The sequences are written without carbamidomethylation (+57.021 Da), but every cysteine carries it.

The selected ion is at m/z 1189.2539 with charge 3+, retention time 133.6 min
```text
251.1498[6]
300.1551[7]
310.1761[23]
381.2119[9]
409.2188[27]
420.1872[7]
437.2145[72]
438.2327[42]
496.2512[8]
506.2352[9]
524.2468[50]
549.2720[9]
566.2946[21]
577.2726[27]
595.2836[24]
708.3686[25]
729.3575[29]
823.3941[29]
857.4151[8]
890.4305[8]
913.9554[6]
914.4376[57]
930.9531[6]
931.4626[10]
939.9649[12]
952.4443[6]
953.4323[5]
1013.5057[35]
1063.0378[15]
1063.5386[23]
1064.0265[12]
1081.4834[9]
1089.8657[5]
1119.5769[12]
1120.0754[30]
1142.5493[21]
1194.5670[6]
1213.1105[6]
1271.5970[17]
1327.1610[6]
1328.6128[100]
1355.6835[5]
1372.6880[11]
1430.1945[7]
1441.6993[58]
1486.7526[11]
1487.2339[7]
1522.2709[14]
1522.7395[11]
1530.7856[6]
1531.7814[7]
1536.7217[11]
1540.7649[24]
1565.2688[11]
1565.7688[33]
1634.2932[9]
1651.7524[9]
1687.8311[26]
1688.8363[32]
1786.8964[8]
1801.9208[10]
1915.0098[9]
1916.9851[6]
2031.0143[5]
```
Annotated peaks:
310.18 y2
381.21 y3
438.23 y4
566.29 y5
729.36 y6
857.42 y7
914.44 y8
1013.51 y9
1142.55 y10
1271.60 y11
1328.61 y12
1441.70 y13
1540.76 y14
1687.83 y15
1786.90 y16
1915.01 y17
1565.27 y28²⁺
300.16 b3
437.21 b4
524.25 b5
595.28 b6
708.37 b7
823.39 b8
952.44 b9
1081.48 b10
1194.57 b11
1536.72 b14
1651.75 b15
890.43 b16²⁺
939.96 b17²⁺
1063.04 b19²⁺
1119.58 b20²⁺
549.27 y5-NH3
1522.74 y14-H2O
1064.03 y19-H2O²⁺
506.24 b5-H2O
577.27 b6-H2O
930.95 b17-H2O²⁺
409.22 a4
496.25 a5
251.15 int(IH)
420.19 int(QYQ)
931.46 b17-H2O²⁺ isotope
1063.54 b19²⁺ isotope
1120.08 b20²⁺ isotope
1565.77 y28²⁺ isotope
1688.84 y15 isotope
Candidate peptides:
* DAIHSALDEELARDDKVFVIGEEVGQYQGAYK [firm, 99%]
Modified residues: none
Formula: C157H241N41O54
Mass error: +0.7 ppm
Taxon: Leishmania tarentolae

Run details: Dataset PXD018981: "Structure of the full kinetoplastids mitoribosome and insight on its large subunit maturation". Species listed for the study: Leishmania tarentolae and Trypanosoma cruzi cruzi. The protein sample was treated with trypsin for digestion. The instrument in this experiment was Q Exactive.